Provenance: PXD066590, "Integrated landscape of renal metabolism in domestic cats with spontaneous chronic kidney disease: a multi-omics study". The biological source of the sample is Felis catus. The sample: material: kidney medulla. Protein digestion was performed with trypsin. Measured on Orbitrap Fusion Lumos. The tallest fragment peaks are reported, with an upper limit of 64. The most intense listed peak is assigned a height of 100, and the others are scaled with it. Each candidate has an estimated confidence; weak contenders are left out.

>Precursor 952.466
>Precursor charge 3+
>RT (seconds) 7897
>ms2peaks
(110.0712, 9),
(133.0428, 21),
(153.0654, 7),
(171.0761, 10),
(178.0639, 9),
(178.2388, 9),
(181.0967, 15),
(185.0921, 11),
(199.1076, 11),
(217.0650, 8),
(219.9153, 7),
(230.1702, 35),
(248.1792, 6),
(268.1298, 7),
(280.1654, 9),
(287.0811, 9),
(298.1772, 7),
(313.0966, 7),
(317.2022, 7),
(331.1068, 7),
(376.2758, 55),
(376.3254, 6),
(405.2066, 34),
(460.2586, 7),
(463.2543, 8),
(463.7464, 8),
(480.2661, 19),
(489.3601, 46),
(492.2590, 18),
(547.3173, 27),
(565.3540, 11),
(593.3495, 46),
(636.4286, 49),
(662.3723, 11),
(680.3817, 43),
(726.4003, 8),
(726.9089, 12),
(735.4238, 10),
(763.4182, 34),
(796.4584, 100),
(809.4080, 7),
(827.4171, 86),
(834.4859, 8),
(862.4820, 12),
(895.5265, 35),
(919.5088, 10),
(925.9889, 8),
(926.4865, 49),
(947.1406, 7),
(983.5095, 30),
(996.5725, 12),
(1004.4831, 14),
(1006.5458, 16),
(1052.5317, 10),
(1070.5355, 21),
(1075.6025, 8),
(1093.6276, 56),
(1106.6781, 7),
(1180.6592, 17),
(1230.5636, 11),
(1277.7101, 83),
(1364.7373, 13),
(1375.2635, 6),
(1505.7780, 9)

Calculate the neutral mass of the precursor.
The calculation (m/z − 1.00728) × 3 returns 2854.376 Da.

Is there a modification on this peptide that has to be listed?
Yes. Modification list: a TMT 6/10/11-plex tag on the N-terminus, oxidation on M5, carbamidomethylation on C9, carbamidomethylation on C10, carbamidomethylation on C18 and a TMT 6/10/11-plex tag on K21.

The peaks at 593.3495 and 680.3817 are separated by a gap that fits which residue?
Peak-to-peak difference 87.0322; matches serine (S), residue mass 87.0320.

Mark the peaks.
y1+ +K[TMT6plex]	376.2758
y2+ +L	489.3601
y3+ +F	636.4286
y4+ +C[Carbamidomethyl]	796.4584
y5+ +V	895.5265
y6+ +T	996.5725
y7+ +P	1093.6276
y7++	547.3173
y8+ +S	1180.6592
y9+ +P	1277.7101
y10+ +S	1364.7373
b1+ +[TMT6plex]-S	317.2022
b2+ +Y	480.2661
b3+ +L	593.3495
b4+ +S	680.3817
b5+ +M[Oxidation]	827.4171
b6+ +V	926.4865
b7+ +G	983.5095
b8+ +S	1070.5355
b9+ +C[Carbamidomethyl]	1230.5636
b4-H2O+	662.3723
b5-CH4SO+	763.4182
b5-H2O+	809.4080
b6-CH4SO+	862.4820
b7-CH4SO+	919.5088
b8-CH4SO+	1006.5458
b8-H2O+	1052.5317
a3+	565.3540
PT-H2O internal	181.0967
SP internal	185.0921
PT internal	199.1076
PTV-H2O internal	280.1654
PTV internal	298.1772
immonium C(cam)	133.0428
intact tag	230.1702

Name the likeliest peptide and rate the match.
[TMT6plex]-SYLSM[Oxidation]VGSC[Carbamidomethyl]C[Carbamidomethyl]TSPSPTVC[Carbamidomethyl]FLK[TMT6plex]
Confidence in the match: very high, 99%
Close rivals: -

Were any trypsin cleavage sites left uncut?
None present.